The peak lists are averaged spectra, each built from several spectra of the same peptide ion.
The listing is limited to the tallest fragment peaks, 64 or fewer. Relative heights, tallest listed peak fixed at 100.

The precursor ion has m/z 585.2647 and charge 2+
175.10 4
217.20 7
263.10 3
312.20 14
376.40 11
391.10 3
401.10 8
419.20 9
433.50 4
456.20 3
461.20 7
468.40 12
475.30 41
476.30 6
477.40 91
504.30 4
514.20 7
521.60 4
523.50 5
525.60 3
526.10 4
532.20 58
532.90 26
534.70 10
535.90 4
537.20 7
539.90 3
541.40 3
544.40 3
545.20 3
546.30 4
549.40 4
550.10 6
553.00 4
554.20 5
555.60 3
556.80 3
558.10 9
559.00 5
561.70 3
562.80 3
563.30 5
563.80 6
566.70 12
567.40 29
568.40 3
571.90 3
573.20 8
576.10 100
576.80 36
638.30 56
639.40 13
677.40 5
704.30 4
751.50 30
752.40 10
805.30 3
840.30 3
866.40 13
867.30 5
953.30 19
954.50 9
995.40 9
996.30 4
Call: TDSDLYYHR (99%)
Modified residues: none | Formula: C51H72N14O18 | Calculated mass: 1168.5149 Da | Cleavages seen: 8 of 8 | Protein match: Probable mitochondrial import receptor subunit tom70 (tom70, O14217) | Position in protein: 413-421
Annotation: 576.10 is precursor-H2O++, 477.40 is y7++, 532.20 is b5, 638.30 is y4, 475.30 is y3, 751.50 is y5, 953.30 is y7, 312.20 is y2, 866.40 is y6, 639.40 is y4 isotope, 468.40 is y7-H2O++, 376.40 is y5++, 534.70 is y8++, 752.40 is y5 isotope, 419.20 is b4, 995.40 is b8, 401.10 is b4-H2O, 217.20 is b2, 514.20 is b5-H2O, 476.30 is y3 isotope, 867.30 is y6 isotope, 175.10 is y1, 996.30 is b8 isotope, 391.10 is a4, 840.30 is b7-H2O

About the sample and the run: Source species: Schizosaccharomyces pombe. Fragmentation was carried out by CID. MS2 resolution: low (0.5 m/z tolerance).